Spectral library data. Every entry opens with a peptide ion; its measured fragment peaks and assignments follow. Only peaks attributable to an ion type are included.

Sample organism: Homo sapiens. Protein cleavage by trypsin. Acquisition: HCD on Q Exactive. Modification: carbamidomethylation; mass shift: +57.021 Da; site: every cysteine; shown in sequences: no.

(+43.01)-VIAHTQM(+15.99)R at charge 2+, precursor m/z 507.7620
143.08 44 b1
158.09 7 y1-NH3
175.12 43 y1
256.17 68 b2
312.66 32 y5-CH4SO^2
335.66 17 y5-H2O^2
338.18 95 b6-H2O^2
344.66 55 y5^2
348.18 22 y6-CH4SO^2
371.18 18 y6-H2O^2
380.18 40 y6^2
404.72 14 y7-CH4SO^2
436.72 36 y7^2
475.76 27 parent-CH4SO^2
487.26 42 y4-CH4SO
498.76 18 parent-H2O^2
551.26 35 y4
624.32 51 y5-CH4SO
688.32 43 y5
695.36 100 y6-CH4SO
759.36 54 y6
808.44 12 y7-CH4SO
872.44 6 y7
Est. probability: 90%